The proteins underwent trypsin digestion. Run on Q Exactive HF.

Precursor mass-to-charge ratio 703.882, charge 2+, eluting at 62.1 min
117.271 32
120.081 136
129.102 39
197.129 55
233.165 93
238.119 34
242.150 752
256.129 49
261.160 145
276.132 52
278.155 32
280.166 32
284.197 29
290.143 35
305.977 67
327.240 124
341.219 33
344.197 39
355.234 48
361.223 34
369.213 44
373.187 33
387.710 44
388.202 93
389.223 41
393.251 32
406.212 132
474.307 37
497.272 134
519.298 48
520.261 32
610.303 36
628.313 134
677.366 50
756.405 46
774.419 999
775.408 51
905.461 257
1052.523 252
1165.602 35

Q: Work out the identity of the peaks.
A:
m/z 278.155: y2
m/z 406.212: y3
m/z 519.298: y4
m/z 677.366: y6
m/z 774.419: y7
m/z 387.710: y7++
m/z 905.461: y8
m/z 1052.523: y9
m/z 1165.602: y10
m/z 242.150: b3
m/z 355.234: b4
m/z 129.102: y1-H2O
m/z 388.202: y3-H2O
m/z 756.405: y7-H2O
m/z 327.240: a4
m/z 233.165: int. IF-CO
m/z 238.119: int. PGT-H2O
m/z 256.129: int. PGT
m/z 261.160: int. IF
m/z 284.197: int. GLI
m/z 369.213: int. PGTI
m/z 497.272: int. PGTIQ
m/z 628.313: int. PGTIQM
m/z 120.081: immonium F

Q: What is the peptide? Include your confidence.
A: AGLIFMPGTIQMK
Match confidence: 99%
Could also be: none close

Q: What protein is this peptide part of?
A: Acyl-coenzyme A synthetase ACSM2A, mitochondrial (ACSM2A, Q08AH3), residues 129 to 141 (other genes whose proteins hold it: 1).

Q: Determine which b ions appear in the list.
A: b3 and b4.

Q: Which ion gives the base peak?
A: You are looking at y7 at m/z 774.419, which corresponds to the last 7 residues (PGTIQMK), charge 1+.